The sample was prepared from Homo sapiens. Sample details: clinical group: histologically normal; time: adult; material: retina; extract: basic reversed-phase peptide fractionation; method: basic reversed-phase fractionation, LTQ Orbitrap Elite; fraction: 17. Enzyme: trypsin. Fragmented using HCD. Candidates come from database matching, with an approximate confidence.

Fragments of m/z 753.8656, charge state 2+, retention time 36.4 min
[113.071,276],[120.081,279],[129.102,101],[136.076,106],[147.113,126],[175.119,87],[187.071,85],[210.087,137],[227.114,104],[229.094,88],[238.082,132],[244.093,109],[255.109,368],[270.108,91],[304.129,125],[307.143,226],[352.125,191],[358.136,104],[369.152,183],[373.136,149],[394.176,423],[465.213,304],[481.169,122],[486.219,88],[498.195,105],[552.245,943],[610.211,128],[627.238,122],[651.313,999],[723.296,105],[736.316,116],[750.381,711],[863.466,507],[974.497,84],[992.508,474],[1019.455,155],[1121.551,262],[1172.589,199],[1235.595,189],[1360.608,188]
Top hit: R(+0.98)NNEELVVSASC(+57.02)K
Assignment confidence: 99%
Mods: citrullination on R1 and carbamidomethylation on C12
Formula: C60H103N19O24S
Monoisotopic mass: 1505.7144 Da
Precursor error: +1.5 ppm
Cleavages seen: 11 of 12
Source protein: Zinc finger protein 512 (ZNF512, Q96ME7)
Species: Homo sapiens
Neutral mass: 1505.717 Da
Peak annotations:
147.113 y1+
307.143 y2+
394.176 y3+
465.213 y4+
552.245 y5+
651.313 y6+
750.381 y7+
863.466 y8+
992.508 y9+
1121.551 y10+
1235.595 y11+
1360.608 b12+
129.102 y1-H2O+
974.497 y9-H2O+
255.109 b2-NH3+
369.152 b3-NH3+
498.195 b4-NH3+
627.238 b5-NH3+
229.094 internal-NN
244.093 internal-NE
358.136 internal-NNE
373.136 internal-NEE
486.219 internal-NEEL